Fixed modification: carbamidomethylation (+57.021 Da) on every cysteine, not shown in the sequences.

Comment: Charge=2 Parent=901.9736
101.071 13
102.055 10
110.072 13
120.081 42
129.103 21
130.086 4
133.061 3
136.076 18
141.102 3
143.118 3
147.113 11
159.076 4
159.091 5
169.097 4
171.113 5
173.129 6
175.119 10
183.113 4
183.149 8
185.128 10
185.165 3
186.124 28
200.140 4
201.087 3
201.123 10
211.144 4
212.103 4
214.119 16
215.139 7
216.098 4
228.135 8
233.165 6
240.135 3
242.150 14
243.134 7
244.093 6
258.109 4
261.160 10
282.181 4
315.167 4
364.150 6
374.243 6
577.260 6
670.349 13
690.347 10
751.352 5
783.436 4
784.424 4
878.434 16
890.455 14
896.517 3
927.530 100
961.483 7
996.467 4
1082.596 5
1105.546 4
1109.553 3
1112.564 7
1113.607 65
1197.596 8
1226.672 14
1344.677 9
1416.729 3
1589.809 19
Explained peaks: 927.530 -> y8, 1113.607 -> y9, 120.081 -> imm F, 186.124 -> a2, 214.119 -> b2, 242.150 -> internal QL, 101.071 -> imm Q, 690.347 -> b6, 201.123 -> internal VT, 261.160 -> internal FL, 185.128 -> y1, 1344.677 -> b11-NH3, 173.129 -> internal VT-CO, 577.260 -> b5, 364.150 -> internal TDF, 233.165 -> internal FL-CO, 171.113 -> internal VA, 159.091 -> imm W, 183.113 -> internal VT-H2O, 315.167 -> b3, 143.118 -> internal VA-CO
Leading candidate: NVTDFLWPFQLSVAR(+10.01) (fair, 65%)

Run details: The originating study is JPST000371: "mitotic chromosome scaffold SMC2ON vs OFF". This sample is of Gallus gallus origin. Protein digestion was performed with trypsin. Note that the instrument was LTQ Orbitrap Velos.